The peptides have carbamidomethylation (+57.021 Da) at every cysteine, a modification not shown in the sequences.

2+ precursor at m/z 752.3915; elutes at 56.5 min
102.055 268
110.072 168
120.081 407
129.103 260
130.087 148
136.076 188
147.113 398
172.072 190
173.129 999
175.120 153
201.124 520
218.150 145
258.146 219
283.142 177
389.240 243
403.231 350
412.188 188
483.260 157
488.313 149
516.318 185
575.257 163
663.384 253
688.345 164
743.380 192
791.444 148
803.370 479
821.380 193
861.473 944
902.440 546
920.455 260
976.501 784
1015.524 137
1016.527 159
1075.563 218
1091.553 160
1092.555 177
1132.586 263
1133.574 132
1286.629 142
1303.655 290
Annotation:
147.113	y1 +K
389.240	y3 +IE
488.313	y4 +V
861.473	y7 +PFE
976.501	y8 +D
1075.563	y9 +V
1132.586	y10 +G
1303.655	y12 +GN
201.124	b2 +SL
258.146	b3 +G
129.103	y1-H2O
130.087	y1-NH3
1286.629	y12-NH3
412.188	b5-NH3
173.129	a2
743.380	precursor-H2O^2+
172.072	internal-GN
102.055	imm E
120.081	imm F
Call: SLGNGVDPFEVIEK
Match probability: 99%
PTMs: none; Chemical formula: C67H106N16O23; Monoisotopic mass: 1502.7617 Da; Intensity explained: 60%; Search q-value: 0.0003; Source protein: Valine--tRNA ligase (valS, A0ABT6TDE8); Protein positions: 531-544; Measured neutral mass: 1502.768 Da; Order not fixed by the main ion series: S1-L2, P8-E10, I12-E13

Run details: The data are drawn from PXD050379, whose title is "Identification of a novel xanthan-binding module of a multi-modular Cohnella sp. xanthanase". The biological source of the sample is Cohnella sp. Sample details: strain: 56 VKM B-36720; genome: JAZDQE000000000; material: culture supernatant (secretome); extract: in-gel tryptic digest. Cleavage enzyme: trypsin. Fragmentation by HCD; spectra measured on Q Exactive HF.